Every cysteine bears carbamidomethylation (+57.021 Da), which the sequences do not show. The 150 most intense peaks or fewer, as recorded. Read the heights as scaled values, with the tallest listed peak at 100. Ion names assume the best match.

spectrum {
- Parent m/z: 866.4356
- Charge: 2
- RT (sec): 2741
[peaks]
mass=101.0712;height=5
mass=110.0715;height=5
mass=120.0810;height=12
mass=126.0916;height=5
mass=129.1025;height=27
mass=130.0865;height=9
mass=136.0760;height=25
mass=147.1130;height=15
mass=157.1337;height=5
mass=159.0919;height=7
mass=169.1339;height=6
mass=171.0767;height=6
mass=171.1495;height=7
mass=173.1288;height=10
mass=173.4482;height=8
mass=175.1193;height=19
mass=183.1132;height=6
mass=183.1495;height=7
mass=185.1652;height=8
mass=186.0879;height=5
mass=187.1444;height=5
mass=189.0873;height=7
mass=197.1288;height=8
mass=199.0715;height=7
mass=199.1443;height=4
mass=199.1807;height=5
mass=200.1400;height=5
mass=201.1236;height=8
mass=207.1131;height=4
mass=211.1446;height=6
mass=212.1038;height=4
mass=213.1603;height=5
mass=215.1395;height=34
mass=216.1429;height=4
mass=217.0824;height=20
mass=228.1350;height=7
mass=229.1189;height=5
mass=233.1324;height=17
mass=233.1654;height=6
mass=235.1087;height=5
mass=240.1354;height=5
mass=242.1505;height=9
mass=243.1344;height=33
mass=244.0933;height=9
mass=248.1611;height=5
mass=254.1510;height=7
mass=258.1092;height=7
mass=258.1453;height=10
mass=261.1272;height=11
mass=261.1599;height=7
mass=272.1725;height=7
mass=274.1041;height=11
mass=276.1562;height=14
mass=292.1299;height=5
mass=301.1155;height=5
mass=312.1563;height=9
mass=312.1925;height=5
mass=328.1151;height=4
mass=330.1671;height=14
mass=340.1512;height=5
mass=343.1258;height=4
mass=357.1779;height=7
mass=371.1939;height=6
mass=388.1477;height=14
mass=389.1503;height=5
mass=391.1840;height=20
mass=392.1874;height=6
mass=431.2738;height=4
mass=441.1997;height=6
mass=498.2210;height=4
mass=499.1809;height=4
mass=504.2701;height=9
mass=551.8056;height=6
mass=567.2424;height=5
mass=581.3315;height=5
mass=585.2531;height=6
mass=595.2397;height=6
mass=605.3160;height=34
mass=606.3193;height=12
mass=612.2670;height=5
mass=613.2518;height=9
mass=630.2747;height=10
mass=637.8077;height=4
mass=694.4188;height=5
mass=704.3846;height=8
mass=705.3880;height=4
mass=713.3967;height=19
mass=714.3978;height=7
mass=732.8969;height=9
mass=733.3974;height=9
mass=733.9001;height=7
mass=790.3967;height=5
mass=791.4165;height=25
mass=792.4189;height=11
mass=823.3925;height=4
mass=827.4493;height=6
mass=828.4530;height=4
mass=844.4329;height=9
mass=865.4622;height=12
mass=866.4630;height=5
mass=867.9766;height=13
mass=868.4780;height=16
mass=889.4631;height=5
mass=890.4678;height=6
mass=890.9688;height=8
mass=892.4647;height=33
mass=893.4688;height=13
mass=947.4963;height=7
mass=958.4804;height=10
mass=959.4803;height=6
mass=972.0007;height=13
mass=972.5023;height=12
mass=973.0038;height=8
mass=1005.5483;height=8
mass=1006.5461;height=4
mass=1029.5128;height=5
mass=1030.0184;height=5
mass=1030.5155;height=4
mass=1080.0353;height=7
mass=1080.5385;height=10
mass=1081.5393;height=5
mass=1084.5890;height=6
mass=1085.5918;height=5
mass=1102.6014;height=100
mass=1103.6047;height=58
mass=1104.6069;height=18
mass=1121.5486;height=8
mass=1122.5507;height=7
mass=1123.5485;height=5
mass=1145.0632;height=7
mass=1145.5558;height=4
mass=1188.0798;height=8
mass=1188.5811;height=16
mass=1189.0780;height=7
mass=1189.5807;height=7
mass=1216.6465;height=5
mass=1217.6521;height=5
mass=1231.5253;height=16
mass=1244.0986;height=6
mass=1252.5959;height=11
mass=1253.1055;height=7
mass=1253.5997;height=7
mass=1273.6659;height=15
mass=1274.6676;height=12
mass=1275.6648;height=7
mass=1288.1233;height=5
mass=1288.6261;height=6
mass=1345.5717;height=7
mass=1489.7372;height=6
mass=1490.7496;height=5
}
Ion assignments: [(129.1025, "y1-18"), (130.0865, "y1-17"), (147.1130, "y1"), (171.0767, "internal TS-18"), (173.1288, "internal VT-28"), (183.1132, "internal VT-18"), (183.1495, "internal PL-28"), (189.0873, "internal TS"), (199.0715, "internal ES-18"), (201.1236, "internal VT"), (211.1446, "internal PL"), (212.1038, "internal NP"), (215.1395, "a2"), (216.1429, "a2 M+1"), (217.0824, "internal ES"), (229.1189, "internal ID"), (243.1344, "b2"), (258.1453, "y2-18"), (274.1041, "internal SEG"), (276.1562, "y2"), (301.1155, "internal EGN"), (312.1563, "b3-18"), (312.1925, "internal PLT"), (330.1671, "b3"), (388.1477, "internal SEGN"), (389.1503, "internal SEGN M+1"), (391.1840, "y3"), (392.1874, "y3 M+1"), (441.1997, "b4-18"), (498.2210, "b5-18"), (504.2701, "y4"), (551.8056, "y10^2"), (605.3160, "y5"), (606.3193, "y5 M+1"), (612.2670, "b6-18"), (613.2518, "b6-17"), (630.2747, "b6"), (704.3846, "y6"), (705.3880, "y6 M+1"), (791.4165, "y7"), (792.4189, "y7 M+1"), (823.3925, "b8-17"), (892.4647, "y8"), (893.4688, "y8 M+1"), (1005.5483, "y9"), (1006.5461, "y9 M+1"), (1084.5890, "y10-18"), (1085.5918, "y10-18 M+1"), (1102.6014, "y10"), (1103.6047, "y10 M+1"), (1104.6069, "y10 M+2"), (1216.6465, "y11"), (1217.6521, "y11 M+1"), (1273.6659, "y12"), (1274.6676, "y12 M+1"), (1275.6648, "y12 M+2"), (1489.7372, "y14"), (1490.7496, "y14 M+1")]
Likeliest peptide: LESEGNPLTSVTIDEK
Confidence: secure, 99%
PTMs: none; Elemental formula: C73H122N18O30; Theoretical neutral mass: 1730.8574 Da; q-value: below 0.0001; Measured neutral mass: 1730.857 Da; Order not fixed by the main ion series: L1-E2

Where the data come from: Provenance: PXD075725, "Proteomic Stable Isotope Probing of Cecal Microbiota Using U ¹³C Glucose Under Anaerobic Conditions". Sample conditions: organism: mouse cecal microbiota; treatment: 100% U-13C glucose labelling; medium: deoxygenated M9 medium with 0.3 g/L sodium thioglycolate; setting: anaerobic incubation. Proteins were proteolysed with trypsin. For these measurements the instrument was Orbitrap Fusion Lumos and fragmentation was done by HCD.